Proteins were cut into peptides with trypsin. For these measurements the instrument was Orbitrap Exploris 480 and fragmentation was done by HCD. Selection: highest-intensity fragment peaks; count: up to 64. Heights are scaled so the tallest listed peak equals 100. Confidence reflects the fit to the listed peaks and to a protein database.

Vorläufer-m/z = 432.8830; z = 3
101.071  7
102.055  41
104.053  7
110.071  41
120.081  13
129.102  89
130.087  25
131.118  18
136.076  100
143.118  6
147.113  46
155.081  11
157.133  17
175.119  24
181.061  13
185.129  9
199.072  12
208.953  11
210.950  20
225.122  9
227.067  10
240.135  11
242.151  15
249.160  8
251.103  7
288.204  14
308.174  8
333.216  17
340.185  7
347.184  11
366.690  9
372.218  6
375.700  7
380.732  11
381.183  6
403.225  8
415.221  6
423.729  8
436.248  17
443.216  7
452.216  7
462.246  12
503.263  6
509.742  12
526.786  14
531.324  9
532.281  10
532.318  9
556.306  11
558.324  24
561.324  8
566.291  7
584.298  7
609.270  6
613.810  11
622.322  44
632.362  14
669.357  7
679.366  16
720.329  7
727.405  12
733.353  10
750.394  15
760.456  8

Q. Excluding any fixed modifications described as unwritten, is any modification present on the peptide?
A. No modification to report.

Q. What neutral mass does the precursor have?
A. By the relation M = (m/z − 1.00728) × 3, M is 1295.627 Da.

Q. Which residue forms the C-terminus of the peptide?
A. Lysine, K.

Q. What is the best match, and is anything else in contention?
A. EDYEKAEVSVK (confidence 99%)

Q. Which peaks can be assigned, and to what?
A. 147.113 is y1; 333.216 is y3; 561.324 is y5; 632.362 is y6; 760.456 is y7; 380.732 is y7²⁺; 526.786 is y9²⁺; 584.298 is y10²⁺; 129.102 is y1-H2O; 130.087 is y1-NH3; 308.174 is y6-NH3²⁺; 372.218 is y7-NH3²⁺; 436.248 is y8-H2O²⁺; 227.067 is b2-H2O; 102.055 is a1; 415.221 is int EVSV; 136.076 is imm(Y)

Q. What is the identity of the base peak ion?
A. Peak m/z 136.076 -> imm(Y): the immonium ion of tyrosine.